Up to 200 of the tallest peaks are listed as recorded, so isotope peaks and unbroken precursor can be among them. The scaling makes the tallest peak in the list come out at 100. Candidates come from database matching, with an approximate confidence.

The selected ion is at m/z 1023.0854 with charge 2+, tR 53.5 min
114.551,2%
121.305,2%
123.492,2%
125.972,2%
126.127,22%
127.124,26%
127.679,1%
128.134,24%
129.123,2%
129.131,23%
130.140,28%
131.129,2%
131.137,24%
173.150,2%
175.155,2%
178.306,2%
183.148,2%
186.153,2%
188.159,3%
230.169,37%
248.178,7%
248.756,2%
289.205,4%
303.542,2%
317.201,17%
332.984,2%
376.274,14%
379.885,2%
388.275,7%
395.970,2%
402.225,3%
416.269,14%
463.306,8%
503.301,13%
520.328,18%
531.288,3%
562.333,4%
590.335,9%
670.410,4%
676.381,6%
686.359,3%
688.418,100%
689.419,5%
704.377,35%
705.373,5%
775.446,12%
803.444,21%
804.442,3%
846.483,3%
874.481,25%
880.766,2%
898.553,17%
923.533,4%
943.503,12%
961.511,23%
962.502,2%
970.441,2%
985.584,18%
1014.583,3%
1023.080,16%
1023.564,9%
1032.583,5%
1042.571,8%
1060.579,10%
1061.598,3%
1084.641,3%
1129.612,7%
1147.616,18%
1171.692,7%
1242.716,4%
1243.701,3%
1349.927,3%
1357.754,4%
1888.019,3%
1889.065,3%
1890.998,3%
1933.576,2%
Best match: [TMT6plex]-SVSSNVASVSPIPAGSK[TMT6plex], probability 99%
Modifications: a TMT 6/10/11-plex tag on the N-terminus and a TMT 6/10/11-plex tag on K17 | Formula: C83[13C]8H155N21[15N]2O29 | Precursor mass error: -0.4 ppm | Intensity explained: 86% | Backbone bonds with an ion: 14 of 16 | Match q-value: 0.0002 | Measured neutral mass: 2044.156 Da
Peak assignments: 126.13 -> reporter ion; 127.12 -> reporter ion; 128.13 -> reporter ion; 129.13 -> reporter ion; 130.14 -> reporter ion; 131.14 -> reporter ion; 230.17 -> cleaved tag; 289.21 -> a1+; 317.20 -> b1+; 376.27 -> y1+; 388.28 -> a2+; 416.27 -> b2+; 463.31 -> y2+; 503.30 -> b3+; 520.33 -> y3+; 590.34 -> b4+; 670.41 -> y5-H2O+; 676.38 -> a5+; 686.36 -> b5-H2O+; 688.42 -> y5+; 689.42 -> y5+ isotope; 704.38 -> b5+; 775.45 -> a6+; 803.44 -> b6+; 804.44 -> b6+ isotope; 846.48 -> a7+; 874.48 -> b7+; 898.55 -> y7+; 943.50 -> b8-H2O+; 961.51 -> b8+; 985.58 -> y8+; 1023.08 -> p++; 1032.58 -> a9+; 1042.57 -> b9-H2O+; 1060.58 -> b9+; 1129.61 -> b10-H2O+; 1147.62 -> b10+; 1171.69 -> y10+; 1242.72 -> y11+; 1357.75 -> b12+

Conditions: The study's record names Homo sapiens and Mus musculus. Digestion: trypsin. Note that fragmentation was by HCD.